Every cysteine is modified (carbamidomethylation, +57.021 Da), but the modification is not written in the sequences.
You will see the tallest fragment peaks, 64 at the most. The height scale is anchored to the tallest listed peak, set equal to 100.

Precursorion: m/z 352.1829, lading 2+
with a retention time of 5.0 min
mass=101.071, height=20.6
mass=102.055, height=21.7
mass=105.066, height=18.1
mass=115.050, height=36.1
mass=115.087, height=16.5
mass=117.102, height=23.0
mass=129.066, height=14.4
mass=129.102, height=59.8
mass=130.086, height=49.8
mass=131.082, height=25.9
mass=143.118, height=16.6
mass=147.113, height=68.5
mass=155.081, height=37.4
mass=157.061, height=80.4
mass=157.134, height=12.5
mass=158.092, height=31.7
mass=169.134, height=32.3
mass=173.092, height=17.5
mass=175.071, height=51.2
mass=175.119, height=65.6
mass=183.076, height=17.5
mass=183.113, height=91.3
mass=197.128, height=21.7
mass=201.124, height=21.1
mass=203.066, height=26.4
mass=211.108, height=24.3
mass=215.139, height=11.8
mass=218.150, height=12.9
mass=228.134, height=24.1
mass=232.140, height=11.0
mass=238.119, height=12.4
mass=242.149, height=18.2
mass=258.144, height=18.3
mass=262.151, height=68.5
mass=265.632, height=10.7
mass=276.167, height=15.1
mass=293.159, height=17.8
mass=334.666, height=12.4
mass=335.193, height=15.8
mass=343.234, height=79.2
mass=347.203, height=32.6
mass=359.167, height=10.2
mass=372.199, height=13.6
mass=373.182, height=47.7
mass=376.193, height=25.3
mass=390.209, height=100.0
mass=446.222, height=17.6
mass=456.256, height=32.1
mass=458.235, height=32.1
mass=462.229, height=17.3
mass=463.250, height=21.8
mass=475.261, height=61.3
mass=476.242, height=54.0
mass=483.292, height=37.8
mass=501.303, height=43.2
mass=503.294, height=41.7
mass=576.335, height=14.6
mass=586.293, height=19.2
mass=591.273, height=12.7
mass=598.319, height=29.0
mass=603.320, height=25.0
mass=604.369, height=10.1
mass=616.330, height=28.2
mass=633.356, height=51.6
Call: SDGTPVK
Assignment confidence: high
Lower-ranked matches: -
Modified residues: none | Molecular formula: C29H50N8O12 | Theoretical neutral mass: 702.3548 Da | Mass error: -5.1 ppm | Intensity explained: 24% | Bond coverage: 4 of 6 | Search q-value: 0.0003
Fragment annotation:
y1-H2O 129.102
y1-NH3 130.086
y1 147.113
a2 175.071
b2 203.066
y5-H2O++ 242.149
y3 343.234
y5-H2O 483.292
y5 501.303
y6-H2O 598.319
y6 616.330
Probable second peptide in the scan: AGLQSTK (2+), giving b2 129.066, y3 335.193, y4 463.250, y5 576.335, y6 633.356

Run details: Sample conditions: organism: Arabidopsis thaliana; strain: Col-0; material: purified chloroplasts from rosette leaves; time: about 9 weeks after sowing; medium: potting mix, short day (10 h light); extract: PreOmics iST lysis, S-trap tryptic digest. Protease used: trypsin. Spectra were acquired by HCD fragmentation; the instrument was Q Exactive HF.